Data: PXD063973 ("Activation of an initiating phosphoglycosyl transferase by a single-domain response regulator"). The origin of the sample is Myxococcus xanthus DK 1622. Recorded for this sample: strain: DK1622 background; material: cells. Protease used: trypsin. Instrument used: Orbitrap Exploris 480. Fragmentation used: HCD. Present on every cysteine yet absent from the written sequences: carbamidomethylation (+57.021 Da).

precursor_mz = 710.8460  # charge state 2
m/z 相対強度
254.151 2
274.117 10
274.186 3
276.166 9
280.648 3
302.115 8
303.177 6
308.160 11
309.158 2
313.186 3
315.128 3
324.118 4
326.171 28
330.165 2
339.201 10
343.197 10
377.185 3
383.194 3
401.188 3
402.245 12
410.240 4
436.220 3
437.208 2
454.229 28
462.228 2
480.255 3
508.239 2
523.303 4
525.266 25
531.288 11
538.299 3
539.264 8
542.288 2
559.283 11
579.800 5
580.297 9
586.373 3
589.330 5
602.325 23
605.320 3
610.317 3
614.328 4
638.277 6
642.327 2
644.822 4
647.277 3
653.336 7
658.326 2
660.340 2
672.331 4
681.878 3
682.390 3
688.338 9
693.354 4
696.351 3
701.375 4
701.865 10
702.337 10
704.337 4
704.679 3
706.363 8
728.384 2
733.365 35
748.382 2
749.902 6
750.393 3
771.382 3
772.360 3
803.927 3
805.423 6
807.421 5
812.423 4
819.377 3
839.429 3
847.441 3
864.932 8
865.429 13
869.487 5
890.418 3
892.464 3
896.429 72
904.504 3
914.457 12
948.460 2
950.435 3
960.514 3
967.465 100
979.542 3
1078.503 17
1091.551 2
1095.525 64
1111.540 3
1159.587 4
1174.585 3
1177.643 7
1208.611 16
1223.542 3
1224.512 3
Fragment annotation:
  303.177 y2 +QR
  402.245 y3 +V
  531.288 y4 +E
  602.325 y5 +A
  733.365 y6 +M
  896.429 y7 +Y
  967.465 y8 +A
  1095.525 y9 +Q
  1208.611 y10 +L
  653.336 y11^2 +P
  326.171 b3 +DPL
  454.229 b4 +Q
  525.266 b5 +A
  819.377 b7 +YM
  950.435 y8-NH3
  1078.503 y9-NH3
  539.264 y9-H2O^2
  644.822 y11-NH3^2
  308.160 b3-H2O
  436.220 b4-H2O
  437.208 b4-NH3
  508.239 b5-NH3
  702.337 precursor-NH3^2
  313.186 int. LQA
  339.201 int. PLQ
  410.240 int. PLQA
Putative peptide: DPLQAYMAEVQR [99%]
Calculated mass: 1419.6816 Da
Precursor mass error: -3.0 ppm
Explained intensity: 62%
Backbone bonds with an ion: 10 of 11
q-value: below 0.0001
Observed mass: 1419.677 Da